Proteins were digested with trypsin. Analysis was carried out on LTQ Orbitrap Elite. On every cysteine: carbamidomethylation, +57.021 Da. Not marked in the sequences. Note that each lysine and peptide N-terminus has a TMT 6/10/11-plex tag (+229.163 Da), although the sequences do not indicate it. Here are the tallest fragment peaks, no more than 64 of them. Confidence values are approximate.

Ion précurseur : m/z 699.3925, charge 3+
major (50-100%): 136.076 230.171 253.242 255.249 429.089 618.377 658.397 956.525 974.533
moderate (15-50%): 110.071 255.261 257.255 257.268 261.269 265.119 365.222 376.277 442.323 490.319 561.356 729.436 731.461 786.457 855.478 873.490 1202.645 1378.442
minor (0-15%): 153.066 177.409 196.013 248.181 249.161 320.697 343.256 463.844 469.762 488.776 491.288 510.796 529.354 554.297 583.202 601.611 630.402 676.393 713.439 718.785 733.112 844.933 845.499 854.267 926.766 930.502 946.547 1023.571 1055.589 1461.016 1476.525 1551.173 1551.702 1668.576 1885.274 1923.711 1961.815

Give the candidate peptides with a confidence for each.
LVSEAGSTVEYLGANK (prob. 99%)

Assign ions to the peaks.
y4 at 618.377, cleaved tag at 230.171, imm. Y at 136.076, b8-H2O at 956.525, b8 at 974.533, b4 at 658.397, y1 at 376.277, b6 at 786.457, y2 at 490.319, b10 at 1202.645, b7-H2O at 855.478, b5 at 729.436, y3 at 561.356, y5 at 731.461, b7 at 873.490, b2 at 442.323, a4 at 630.402, b1 at 343.256, b9-H2O at 1055.589, a8 at 946.547, y7 at 1023.571, b3 at 529.354

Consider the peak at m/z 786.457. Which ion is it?
That peak, m/z 786.457, is b6: the first 6 residues (LVSEAG), charge 1+.

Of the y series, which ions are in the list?
y1, y2, y3, y4, y5 and y7.

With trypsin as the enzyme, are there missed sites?
Missed sites: 0.

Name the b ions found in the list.
b1, b2, b3, b4, b5, b6, b7, b8 and b10.